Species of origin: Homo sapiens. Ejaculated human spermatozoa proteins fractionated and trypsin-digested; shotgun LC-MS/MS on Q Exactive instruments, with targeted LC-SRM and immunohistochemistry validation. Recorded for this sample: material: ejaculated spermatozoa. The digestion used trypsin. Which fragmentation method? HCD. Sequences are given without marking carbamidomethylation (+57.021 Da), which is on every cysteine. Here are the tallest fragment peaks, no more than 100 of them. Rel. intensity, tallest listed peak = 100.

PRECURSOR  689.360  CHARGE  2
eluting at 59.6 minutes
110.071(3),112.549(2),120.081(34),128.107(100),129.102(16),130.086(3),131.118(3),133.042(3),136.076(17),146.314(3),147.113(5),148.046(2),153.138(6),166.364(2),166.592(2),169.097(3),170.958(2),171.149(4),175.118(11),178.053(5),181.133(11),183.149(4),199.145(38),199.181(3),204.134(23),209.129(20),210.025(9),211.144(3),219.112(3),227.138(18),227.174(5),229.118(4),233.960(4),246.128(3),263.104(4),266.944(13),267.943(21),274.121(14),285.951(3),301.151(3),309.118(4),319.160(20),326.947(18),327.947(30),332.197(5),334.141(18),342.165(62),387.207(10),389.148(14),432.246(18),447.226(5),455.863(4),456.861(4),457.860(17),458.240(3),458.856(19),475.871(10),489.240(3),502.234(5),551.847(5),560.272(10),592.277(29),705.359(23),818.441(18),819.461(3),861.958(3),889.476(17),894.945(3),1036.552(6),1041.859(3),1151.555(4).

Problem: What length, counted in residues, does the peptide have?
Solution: Number of residues: 12.

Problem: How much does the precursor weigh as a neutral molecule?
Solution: It comes to 1376.705 Da, via (m/z − 1.00728) × 2.

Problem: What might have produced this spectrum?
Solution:
#1 [+42.0106]-LADFALLCLDGK (prob. 99%)

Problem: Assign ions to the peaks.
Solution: y1 = 147.113, y2 = 204.134, y3 = 319.160, y4 = 432.246, y5 = 592.277, y6 = 705.359, y7 = 818.441, y8 = 889.476, y9 = 1036.552, b2 = 227.138, b3 = 342.165, b4 = 489.240, b5 = 560.272, y1-H2O = 129.102, y1-NH3 = 130.086, y3-H2O = 301.151, b2-H2O = 209.129, a1 = 128.107, a2 = 199.145, internal-LL-CO = 199.181, internal-FA = 219.112, internal-LL = 227.174, internal-LD = 229.118, internal-LC-CO = 246.128, internal-DF = 263.104, internal-LC = 274.121, internal-FAL = 332.197, internal-ADF = 334.141, internal-LLC = 387.207, internal-CLD = 389.148, internal-DFAL = 447.226, internal-ALLC = 458.240, internal-LCLD = 502.234, imm. F = 120.081, imm. C(cam) = 133.042

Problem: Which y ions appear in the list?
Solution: y1, y2, y3, y4, y5, y6, y7, y8 and y9.

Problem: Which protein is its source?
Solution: Lactotransferrin (LTF, P02788), residues 587 to 598.

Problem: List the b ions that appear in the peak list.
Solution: b2, b3, b4 and b5.